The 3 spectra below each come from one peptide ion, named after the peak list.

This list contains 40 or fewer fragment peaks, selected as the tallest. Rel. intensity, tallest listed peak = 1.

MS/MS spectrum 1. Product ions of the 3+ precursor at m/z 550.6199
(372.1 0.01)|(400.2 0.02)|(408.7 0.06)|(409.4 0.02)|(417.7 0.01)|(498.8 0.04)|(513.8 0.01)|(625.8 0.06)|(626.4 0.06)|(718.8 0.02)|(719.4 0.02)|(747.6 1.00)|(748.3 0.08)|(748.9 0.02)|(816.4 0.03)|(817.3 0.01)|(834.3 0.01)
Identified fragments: 400.2 b4; 498.8 y13+++; 625.8 y11++; 718.8 y12++; 719.4 y6; 747.6 y13++; 834.3 b8
Sequence: GVGWSHPLPQCEIVK (confidence 90%)
PTMs: none

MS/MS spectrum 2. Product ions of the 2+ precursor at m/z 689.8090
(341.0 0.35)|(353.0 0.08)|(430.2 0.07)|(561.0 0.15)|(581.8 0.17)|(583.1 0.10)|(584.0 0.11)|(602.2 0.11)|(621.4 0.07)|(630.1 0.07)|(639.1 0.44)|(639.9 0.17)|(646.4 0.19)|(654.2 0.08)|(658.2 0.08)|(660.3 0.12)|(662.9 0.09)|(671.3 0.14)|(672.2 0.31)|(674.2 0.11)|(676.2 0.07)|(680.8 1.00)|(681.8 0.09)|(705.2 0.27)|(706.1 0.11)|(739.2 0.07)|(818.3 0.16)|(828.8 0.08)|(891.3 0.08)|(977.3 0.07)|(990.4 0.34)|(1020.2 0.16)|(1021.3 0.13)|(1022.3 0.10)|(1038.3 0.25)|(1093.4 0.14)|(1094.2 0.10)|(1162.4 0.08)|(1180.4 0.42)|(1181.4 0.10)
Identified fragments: 341.0 y3; 353.0 y6++; 561.0 b6; 581.8 y11-H2O++; 602.2 y5; 630.1 y12-H2O++; 639.1 y12++; 674.2 b7; 680.8 parent-H2O++; 705.2 y6; 706.1 y6 iso1; 818.3 y7; 891.3 b9; 990.4 y9; 1038.3 b10; 1093.4 y10; 1094.2 y10 iso1; 1162.4 y11-H2O; 1180.4 y11; 1181.4 y11 iso1
Sequence: TPSCGDICNFPPK (confidence 99%)
PTMs: none

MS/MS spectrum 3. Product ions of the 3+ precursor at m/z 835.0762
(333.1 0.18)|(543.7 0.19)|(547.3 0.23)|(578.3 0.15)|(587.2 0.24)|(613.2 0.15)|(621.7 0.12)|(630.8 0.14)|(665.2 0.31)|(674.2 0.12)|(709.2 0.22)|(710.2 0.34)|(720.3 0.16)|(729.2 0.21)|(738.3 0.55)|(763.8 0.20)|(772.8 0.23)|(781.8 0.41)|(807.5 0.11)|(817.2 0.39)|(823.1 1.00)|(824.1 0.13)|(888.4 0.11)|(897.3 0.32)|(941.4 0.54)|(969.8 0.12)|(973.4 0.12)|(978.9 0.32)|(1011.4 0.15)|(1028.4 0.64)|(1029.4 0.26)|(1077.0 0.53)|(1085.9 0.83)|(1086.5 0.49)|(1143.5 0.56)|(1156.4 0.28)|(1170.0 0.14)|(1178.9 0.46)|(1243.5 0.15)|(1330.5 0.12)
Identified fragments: 333.1 y3; 543.7 b10++; 547.3 y5; 578.3 b11-H2O++; 587.2 b11++; 613.2 y11-H2O++; 621.7 b12-H2O++; 630.8 b12++; 674.2 b13++; 709.2 y13++; 710.2 y6; 729.2 b14-H2O++; 738.3 b14++; 772.8 b15-H2O++; 781.8 b15++; 888.4 b17-H2O++; 897.3 b17++; 941.4 y8; 969.8 b18-H2O++; 973.4 b9; 978.9 b18++; 1011.4 y9-NH3; 1028.4 y9; 1077.0 b20-H2O++; 1085.9 b20++; 1143.5 b21++; 1156.4 y10; 1170.0 b22-H2O++; 1178.9 b22++; 1243.5 y11; 1330.5 y12
Sequence: GM(+15.99)TRPLSTLISSSQSCQYTLDAK (confidence 99%)
PTMs: oxidation on M2

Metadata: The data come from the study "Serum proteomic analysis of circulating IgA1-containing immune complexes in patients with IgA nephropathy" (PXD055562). The sample was sourced from Homo sapiens. The digesting enzyme was trypsin. The measurements were made on LTQ Orbitrap Velos. Low-resolution MS/MS; allow 0.5 m/z on fragment masses.